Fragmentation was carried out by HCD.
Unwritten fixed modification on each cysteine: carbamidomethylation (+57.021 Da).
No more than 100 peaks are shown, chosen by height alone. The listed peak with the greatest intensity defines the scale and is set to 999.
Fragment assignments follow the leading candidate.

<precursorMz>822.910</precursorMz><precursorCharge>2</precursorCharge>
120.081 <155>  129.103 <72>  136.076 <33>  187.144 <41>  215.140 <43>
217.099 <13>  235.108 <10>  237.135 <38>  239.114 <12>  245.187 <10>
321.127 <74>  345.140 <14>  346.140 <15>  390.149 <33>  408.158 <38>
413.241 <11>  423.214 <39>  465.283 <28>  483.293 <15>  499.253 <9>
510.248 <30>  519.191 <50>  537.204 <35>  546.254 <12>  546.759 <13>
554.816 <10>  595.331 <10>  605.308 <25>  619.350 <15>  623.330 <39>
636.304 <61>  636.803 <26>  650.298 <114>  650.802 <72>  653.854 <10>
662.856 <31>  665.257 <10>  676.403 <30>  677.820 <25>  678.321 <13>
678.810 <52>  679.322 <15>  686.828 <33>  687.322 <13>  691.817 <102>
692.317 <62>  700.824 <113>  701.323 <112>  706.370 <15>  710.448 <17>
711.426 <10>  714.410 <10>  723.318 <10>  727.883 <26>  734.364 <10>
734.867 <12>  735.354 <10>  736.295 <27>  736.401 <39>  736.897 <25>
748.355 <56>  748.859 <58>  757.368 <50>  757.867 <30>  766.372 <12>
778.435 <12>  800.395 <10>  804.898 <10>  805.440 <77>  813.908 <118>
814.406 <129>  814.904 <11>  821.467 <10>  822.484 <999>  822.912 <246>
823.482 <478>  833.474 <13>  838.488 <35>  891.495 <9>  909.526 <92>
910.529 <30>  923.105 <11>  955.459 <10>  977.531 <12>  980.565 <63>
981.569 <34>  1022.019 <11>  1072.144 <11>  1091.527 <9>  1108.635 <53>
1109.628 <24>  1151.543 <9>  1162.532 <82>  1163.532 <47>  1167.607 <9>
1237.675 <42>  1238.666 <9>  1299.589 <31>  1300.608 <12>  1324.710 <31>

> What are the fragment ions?
245.187 = y2 +LL; 483.293 = y4 +HT; 838.488 = y7 +QRA; 909.526 = y8 +A; 980.565 = y9 +A; 1108.635 = y10 +Q; 554.816 = y10^2+; 1237.675 = y11 +E; 1324.710 = y12 +S; 662.856 = y12^2+; 321.127 = b2 +(+42.01)-MF; 408.158 = b3 +S; 537.204 = b4 +E; 665.257 = b5 +Q; 736.295 = b6 +A; 546.254 = b9^2+ +AQR; 1162.532 = b10 +A; 1299.589 = b11 +H; 650.298 = b11^2+; 700.824 = b12^2+ +T; 757.368 = b13^2+ +L; 465.283 = y4-H2O; 653.854 = y12-H2O^2+; 727.883 = y13-NH3^2+; 390.149 = b3-H2O; 519.191 = b4-H2O; 691.817 = b12-H2O^2+; 748.355 = b13-H2O^2+; 748.859 = b13-NH3^2+; 813.908 = precursor-H2O^2+; 814.406 = precursor-NH3^2+; 822.912 = precursor^2+; 187.144 = int TL-CO; 215.140 = int TL; 217.099 = int FS-H2O; 235.108 = int FS; 239.114 = int HT; 345.140 = int SEQ; 120.081 = F immonium; 546.759 = b9^2+ isotope; 650.802 = b11^2+ isotope; 692.317 = b12-H2O^2+ isotope; 701.323 = b12^2+ isotope; 757.867 = b13^2+ isotope; 814.904 = precursor-NH3^2+ isotope; 910.529 = y8 isotope; 981.569 = y9 isotope; 1163.532 = b10 isotope

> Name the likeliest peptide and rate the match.
(+42.01)-MFSEQAAQRAHTLL (90%)

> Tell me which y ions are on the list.
y2, y4, y7, y8, y9, y10, y11 and y12.

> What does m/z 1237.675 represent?
m/z 1237.675 corresponds to y11, i.e. the last 11 residues (EQAAQRAHTLL), charge 1+.